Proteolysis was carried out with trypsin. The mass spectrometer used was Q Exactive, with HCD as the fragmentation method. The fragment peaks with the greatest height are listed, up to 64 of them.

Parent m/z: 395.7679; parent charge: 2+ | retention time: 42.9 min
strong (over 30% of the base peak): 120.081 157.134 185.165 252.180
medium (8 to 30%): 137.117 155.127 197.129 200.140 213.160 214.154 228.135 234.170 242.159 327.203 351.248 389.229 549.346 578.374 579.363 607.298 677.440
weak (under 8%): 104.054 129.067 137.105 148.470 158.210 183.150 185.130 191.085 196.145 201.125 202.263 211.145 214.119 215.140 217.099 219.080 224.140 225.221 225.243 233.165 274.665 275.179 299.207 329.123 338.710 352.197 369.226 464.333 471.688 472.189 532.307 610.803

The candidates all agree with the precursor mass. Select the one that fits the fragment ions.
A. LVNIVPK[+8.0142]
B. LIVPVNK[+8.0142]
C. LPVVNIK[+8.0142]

Answer: A

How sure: confident, 99%
Ion assignments: y2 252.180, a2 185.165, b3 327.203, internal NI 228.135, y5 578.374, y1 155.127, y1-H2O 137.117, y2-H2O 234.170, internal NI-CO 200.140, b2 213.160, internal VP 197.129, y6 677.440, y3 351.248, internal VN 214.119, y4 464.333, a3 299.207